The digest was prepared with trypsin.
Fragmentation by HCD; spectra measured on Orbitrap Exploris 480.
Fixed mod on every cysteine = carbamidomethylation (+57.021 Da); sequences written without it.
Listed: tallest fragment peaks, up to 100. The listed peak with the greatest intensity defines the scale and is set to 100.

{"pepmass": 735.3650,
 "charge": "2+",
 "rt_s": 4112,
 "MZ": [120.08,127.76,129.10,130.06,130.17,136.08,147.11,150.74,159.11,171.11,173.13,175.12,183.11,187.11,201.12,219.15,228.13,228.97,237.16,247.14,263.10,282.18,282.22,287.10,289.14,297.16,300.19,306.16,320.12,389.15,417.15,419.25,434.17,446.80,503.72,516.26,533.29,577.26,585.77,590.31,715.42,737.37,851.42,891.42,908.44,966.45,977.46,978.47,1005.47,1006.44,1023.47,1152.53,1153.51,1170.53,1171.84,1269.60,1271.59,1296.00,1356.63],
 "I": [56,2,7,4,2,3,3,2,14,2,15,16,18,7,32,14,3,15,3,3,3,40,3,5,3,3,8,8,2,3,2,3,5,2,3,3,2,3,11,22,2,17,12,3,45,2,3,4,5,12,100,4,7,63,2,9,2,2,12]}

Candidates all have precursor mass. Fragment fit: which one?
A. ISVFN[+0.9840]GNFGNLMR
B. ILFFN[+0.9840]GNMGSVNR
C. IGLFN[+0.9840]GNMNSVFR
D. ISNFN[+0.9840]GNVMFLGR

A
b and y ion matches: 15 for A, 2 for B, 3 for C and 5 for D.

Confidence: 0.99
Peak annotations: 120.08 is F immonium, 159.11 is internal-SV-28, 173.13 is a2, 175.12 is y1, 183.11 is b2-18, 187.11 is internal-SV, 201.12 is b2, 219.15 is internal-VF-28, 228.13 is internal-NL, 247.14 is internal-VF, 263.10 is internal-FN[+0.9840], 282.18 is b3-18, 287.10 is internal-N[+0.9840]GN, 289.14 is y2-17, 300.19 is b3, 306.16 is y2, 320.12 is internal-FN[+0.9840]G, 419.25 is y3, 434.17 is internal-FN[+0.9840]GN, 503.72 is y9-17^2+, 516.26 is y4-17, 533.29 is y4, 577.26 is y10-17^2+, 585.77 is y10^2+, 590.31 is y5, 737.37 is y6, 851.42 is y7, 891.42 is y8-17, 908.44 is y8, 1006.44 is y9-17, 1023.47 is y9, 1153.51 is y10-17, 1170.53 is y10, 1269.60 is y11, 1356.63 is y12